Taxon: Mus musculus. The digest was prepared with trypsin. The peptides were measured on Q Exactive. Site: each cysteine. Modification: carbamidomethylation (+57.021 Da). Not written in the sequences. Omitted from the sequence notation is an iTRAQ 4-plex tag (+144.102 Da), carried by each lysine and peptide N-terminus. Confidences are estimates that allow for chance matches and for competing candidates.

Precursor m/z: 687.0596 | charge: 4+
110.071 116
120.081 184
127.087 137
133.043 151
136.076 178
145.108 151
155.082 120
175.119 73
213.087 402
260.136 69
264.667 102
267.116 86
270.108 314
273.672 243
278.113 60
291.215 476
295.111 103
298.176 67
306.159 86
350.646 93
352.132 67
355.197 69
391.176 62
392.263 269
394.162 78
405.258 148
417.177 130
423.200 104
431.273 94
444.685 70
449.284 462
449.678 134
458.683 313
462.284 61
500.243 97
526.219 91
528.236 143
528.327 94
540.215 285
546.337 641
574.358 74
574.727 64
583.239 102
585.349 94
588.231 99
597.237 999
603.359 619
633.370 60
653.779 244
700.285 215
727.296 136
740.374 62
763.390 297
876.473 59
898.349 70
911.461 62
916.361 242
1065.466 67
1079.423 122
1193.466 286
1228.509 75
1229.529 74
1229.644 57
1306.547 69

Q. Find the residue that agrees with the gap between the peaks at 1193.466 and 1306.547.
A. The spacing comes out at 113.081. That corresponds to leucine or isoleucine (L/I), residue mass 113.084.

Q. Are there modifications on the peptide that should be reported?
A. Yes. Reportable: oxidation on M11.

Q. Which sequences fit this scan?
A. DMHGDSEYNIM[+15.9949]FGPDICGPGTK
Confidence: 99%
Other contenders: nothing close

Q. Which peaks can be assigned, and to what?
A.
- 597.24: b9^2
- 546.34: y4
- 603.36: y5
- 291.22: y1
- 449.28: y3
- 213.09: PD internal
- 270.11: GPD internal
- 458.68: b7^2
- 763.39: y6
- 1193.47: b9
- 540.22: b8^2
- 392.26: y2
- 653.78: b10^2
- 273.67: y4^2
- 916.36: b7
- 700.29: b5
- 120.08: F immonium
- 136.08: Y immonium
- 145.11: tag ion
- 133.04: C(cam) immonium
- 528.24: b3
- 127.09: GP-CO internal
- 727.30: b11^2
- 449.68: b7-H2O^2
- 417.18: FGPD internal
- 1079.42: b8
- 155.08: GP internal
- 110.07: H immonium
- 295.11: M[+15.9949]F internal
- 264.67: y4-H2O^2
- 588.23: b9-H2O^2
- 500.24: a3
- 585.35: y5-H2O
- 431.27: y3-H2O
- 528.33: y4-H2O
- 350.65: b5^2
- 267.12: M[+15.9949]F-CO internal
- 394.16: b6^2
- 898.35: b7-H2O
- 260.14: b1
- 1306.55: b10
- 352.13: M[+15.9949]FG internal
- 391.18: b2
- 278.11: YN internal
- 876.47: y7

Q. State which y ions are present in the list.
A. y1, y2, y3, y4, y5, y6 and y7.